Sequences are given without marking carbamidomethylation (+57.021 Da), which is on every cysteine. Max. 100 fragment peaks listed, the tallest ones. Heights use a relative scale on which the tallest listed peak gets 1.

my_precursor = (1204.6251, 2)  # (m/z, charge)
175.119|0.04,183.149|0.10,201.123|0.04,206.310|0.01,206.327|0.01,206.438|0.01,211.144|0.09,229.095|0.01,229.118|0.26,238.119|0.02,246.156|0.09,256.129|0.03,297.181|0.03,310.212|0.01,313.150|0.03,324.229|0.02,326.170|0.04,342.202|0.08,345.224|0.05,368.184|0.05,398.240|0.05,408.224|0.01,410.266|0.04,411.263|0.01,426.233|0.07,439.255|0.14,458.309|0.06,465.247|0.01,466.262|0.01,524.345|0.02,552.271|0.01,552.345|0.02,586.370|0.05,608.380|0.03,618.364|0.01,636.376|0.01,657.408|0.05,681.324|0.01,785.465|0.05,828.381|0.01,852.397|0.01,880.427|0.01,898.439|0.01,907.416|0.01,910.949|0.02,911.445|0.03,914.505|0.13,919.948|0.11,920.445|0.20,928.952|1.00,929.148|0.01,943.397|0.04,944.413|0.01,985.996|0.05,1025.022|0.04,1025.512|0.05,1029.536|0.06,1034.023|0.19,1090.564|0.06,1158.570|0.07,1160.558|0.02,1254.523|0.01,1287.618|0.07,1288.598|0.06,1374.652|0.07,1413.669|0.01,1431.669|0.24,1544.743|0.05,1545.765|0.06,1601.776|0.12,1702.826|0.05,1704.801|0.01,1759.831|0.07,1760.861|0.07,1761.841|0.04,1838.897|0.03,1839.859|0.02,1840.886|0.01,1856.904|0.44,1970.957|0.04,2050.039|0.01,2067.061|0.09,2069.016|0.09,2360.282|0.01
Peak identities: 175.12 y1, 183.15 internal-IP-CO, 201.12 a2, 211.14 internal-IP, 229.12 b2, 238.12 internal-PGT-H2O, 246.16 y2, 256.13 internal-PGT, 313.15 internal-PGTG, 324.23 internal-IPL, 342.20 b3, 345.22 y3, 411.26 a4, 426.23 internal-PGTGL, 439.26 b4, 458.31 y4, 524.35 a5, 552.35 b5, 586.37 y5, 657.41 y6, 785.47 y7, 880.43 y17++, 914.51 y8, 919.95 y18-H2O++, 920.45 y18-NH3++, 928.95 y18++, 1025.02 y20-H2O++, 1025.51 y20-NH3++, 1029.54 y9, 1034.02 y20++, 1090.56 y21++, 1158.57 y10, 1287.62 y11, 1374.65 y12, 1413.67 y13-H2O, 1431.67 y13, 1544.74 y14, 1601.78 y15, 1702.83 y16, 1759.83 y17, 1838.90 y18-H2O, 1839.86 y18-NH3, 1856.90 y18, 2067.06 y20
Assignment: VEIPLPGTGLGSEEDEQAQLVAR
Conf.: firm
Formula: C103H170N28O38
Mass error: +5.2 ppm
Backbone bonds with an ion: 21 of 22
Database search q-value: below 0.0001
From protein: Protein containing CheY-like receiver (Bd2469, Q6MKD1)
Residues: 246-268
Protein's organism: Bdellovibrio bacteriovorus
Measured neutral mass: 2407.236 Da

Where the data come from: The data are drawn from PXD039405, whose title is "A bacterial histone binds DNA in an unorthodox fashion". The sample was digested using trypsin. The fragments were produced by HCD.